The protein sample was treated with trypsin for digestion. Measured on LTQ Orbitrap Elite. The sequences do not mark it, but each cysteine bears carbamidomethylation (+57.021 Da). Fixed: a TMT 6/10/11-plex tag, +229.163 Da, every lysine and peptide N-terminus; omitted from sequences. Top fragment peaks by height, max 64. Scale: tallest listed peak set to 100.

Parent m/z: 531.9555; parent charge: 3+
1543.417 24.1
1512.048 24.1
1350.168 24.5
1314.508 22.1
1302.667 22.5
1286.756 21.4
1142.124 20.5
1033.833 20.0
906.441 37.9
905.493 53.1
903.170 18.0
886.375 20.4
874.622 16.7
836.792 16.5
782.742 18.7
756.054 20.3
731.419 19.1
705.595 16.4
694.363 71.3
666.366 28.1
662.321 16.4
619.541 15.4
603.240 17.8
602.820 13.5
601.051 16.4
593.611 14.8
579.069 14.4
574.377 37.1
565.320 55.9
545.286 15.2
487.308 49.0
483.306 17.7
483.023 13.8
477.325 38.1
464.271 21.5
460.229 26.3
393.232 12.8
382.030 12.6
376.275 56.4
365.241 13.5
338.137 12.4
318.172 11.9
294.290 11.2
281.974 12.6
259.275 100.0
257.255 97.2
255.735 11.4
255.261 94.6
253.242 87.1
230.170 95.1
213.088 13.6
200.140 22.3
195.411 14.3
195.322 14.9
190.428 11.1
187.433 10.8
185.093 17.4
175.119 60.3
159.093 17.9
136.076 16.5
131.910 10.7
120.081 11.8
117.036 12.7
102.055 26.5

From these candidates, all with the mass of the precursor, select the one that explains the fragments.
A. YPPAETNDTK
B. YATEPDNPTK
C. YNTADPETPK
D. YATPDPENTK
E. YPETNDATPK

B
A count of matched b and y ions gives 3 for A, 8 for B, 3 for C, 5 for D and 3 for E.

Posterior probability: 99%
Marked peaks: y1 376.28; y2 477.33; y3 574.38; b1 393.23; b2 464.27; b3 565.32; b4 694.36; b6 906.44; a1 365.24; a4 666.37; immonium E 102.06; immonium Y 136.08; intact tag 230.17